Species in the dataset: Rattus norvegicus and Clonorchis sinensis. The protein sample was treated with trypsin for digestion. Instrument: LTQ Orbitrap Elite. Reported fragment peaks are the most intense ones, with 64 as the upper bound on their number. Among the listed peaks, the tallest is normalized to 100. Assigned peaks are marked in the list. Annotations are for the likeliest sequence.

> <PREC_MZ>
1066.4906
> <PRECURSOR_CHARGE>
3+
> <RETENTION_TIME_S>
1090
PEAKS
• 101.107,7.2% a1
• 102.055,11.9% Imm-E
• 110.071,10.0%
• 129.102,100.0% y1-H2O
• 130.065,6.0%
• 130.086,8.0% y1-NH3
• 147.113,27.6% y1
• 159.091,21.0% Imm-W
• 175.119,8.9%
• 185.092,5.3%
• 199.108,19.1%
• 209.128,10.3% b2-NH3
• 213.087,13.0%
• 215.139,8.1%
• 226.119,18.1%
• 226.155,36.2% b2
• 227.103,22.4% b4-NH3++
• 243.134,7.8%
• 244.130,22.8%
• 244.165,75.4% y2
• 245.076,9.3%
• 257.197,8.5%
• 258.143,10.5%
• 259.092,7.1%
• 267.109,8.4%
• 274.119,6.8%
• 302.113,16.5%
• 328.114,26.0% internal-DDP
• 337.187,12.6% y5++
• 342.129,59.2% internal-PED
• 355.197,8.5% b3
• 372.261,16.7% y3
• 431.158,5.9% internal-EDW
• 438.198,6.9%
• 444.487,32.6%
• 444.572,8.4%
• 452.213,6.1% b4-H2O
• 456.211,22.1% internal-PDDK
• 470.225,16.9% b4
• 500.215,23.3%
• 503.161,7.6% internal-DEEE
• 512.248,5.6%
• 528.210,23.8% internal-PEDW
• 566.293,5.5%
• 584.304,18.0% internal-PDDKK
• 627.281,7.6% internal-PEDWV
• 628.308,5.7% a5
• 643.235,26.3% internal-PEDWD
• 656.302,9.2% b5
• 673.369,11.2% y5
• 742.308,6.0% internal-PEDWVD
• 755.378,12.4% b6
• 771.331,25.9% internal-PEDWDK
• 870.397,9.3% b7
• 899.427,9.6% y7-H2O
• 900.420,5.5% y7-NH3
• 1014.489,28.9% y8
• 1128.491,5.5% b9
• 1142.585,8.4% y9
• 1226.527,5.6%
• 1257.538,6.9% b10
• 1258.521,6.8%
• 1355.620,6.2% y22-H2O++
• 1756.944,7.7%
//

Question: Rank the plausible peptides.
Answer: KPEDWVDEEEIDDPDDKKPEDWDKPK (confidence 99%)